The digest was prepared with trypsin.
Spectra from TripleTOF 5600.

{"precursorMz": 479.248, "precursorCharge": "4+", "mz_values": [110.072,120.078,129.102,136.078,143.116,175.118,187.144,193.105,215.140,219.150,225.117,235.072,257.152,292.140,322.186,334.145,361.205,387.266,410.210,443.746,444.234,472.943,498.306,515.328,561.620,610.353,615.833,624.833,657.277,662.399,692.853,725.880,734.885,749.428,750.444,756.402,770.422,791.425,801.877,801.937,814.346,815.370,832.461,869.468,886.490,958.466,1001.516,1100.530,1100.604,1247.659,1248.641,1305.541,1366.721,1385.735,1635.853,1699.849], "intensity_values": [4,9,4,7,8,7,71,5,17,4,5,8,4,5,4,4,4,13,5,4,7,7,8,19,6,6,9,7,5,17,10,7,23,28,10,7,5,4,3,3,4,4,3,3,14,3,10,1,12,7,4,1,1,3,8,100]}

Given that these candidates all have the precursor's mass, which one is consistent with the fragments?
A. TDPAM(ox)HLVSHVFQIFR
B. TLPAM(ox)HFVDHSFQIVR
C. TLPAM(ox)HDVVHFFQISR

Best fit: B
Matching b and y ions: 2 for A, 13 for B and 5 for C.

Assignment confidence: almost certain, 99%
Peak annotations: 175.118 [y1]; 387.266 [y3]; 515.328 [y4]; 662.399 [y5]; 749.428 [y6]; 886.490 [y7]; 443.746 [y7++]; 1001.516 [y8]; 1100.604 [y9]; 1247.659 [y10]; 692.853 [y11++]; 1699.849 [y14]; 215.140 [b2]; 498.306 [y4-NH3]; 869.468 [y7-NH3]; 1366.721 [y11-H2O]; 187.144 [a2]; 110.072 [imm H]; 120.078 [imm F]